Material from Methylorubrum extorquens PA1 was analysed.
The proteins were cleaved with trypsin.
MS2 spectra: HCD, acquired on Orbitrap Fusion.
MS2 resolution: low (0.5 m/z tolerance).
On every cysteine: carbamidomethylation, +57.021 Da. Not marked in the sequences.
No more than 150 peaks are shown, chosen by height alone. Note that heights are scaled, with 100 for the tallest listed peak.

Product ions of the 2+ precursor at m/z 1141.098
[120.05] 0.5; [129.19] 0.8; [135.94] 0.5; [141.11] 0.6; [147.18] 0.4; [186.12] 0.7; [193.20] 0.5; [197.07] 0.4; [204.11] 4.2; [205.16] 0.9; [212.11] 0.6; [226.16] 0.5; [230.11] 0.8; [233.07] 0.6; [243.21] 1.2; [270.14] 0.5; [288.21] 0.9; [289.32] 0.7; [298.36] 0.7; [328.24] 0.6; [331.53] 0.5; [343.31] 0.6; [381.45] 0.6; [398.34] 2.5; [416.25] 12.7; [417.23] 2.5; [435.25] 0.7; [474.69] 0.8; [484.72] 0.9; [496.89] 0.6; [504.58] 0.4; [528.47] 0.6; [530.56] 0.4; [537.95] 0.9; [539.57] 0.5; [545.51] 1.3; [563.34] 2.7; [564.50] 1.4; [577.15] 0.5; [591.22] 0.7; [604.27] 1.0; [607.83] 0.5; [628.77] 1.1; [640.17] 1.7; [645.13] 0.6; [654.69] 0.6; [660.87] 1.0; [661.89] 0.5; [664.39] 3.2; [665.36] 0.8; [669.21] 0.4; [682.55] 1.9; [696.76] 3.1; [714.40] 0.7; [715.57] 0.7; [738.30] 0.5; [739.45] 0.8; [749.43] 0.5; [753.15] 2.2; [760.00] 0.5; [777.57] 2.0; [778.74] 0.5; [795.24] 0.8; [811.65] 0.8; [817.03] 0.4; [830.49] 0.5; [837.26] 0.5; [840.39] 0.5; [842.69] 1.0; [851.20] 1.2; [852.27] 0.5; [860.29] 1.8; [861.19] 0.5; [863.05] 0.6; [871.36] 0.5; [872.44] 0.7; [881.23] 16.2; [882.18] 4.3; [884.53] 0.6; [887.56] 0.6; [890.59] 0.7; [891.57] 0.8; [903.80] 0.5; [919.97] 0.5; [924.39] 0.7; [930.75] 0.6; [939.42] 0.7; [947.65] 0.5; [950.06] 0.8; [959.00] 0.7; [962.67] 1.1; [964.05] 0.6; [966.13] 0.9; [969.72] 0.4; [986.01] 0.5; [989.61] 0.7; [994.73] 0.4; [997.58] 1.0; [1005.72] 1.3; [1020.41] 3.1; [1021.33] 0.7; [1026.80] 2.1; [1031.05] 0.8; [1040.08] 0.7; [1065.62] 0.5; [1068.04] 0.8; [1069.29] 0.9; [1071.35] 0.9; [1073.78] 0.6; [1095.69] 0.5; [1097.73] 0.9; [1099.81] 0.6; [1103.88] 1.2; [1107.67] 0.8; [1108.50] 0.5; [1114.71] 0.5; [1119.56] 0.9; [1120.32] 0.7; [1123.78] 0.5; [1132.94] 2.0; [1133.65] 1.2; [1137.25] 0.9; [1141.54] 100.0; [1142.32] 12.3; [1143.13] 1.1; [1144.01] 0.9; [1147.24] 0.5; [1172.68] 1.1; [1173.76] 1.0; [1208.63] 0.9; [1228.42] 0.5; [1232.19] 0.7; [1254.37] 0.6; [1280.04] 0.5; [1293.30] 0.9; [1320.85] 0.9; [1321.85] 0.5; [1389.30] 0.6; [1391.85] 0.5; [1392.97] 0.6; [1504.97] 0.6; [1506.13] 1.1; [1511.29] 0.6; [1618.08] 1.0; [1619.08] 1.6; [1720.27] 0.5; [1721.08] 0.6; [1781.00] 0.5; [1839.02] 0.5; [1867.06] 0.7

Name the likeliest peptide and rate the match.
IEYDPNRTAFIALITFPDGK
Confidence: very strong, 99%

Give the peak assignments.
y16++ at 881.23; y4 at 416.25; y2 at 204.11; y6 at 664.39; y18++ at 1020.41; y5 at 563.34; y4-H2O at 398.34; y4 iso1 at 417.23; b13++ at 753.15; precursor-NH3++ at 1132.94; y7 at 777.57; b2 at 243.21; b11 at 1320.85; y6 iso1 at 665.36; y1-H2O at 129.19; y8 at 890.59; b8 at 989.61; b6-H2O at 714.40; b13 at 1504.97; b7-NH3 at 871.36; y7 iso1 at 778.74; imm(F) at 120.05; b12 at 1391.85; b11 iso1 at 1321.85; y1 at 147.18

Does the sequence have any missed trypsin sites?
Number missed: 1, directly after R7.

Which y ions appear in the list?
y1, y2, y4, y5, y6, y7, y8, y16 and y18.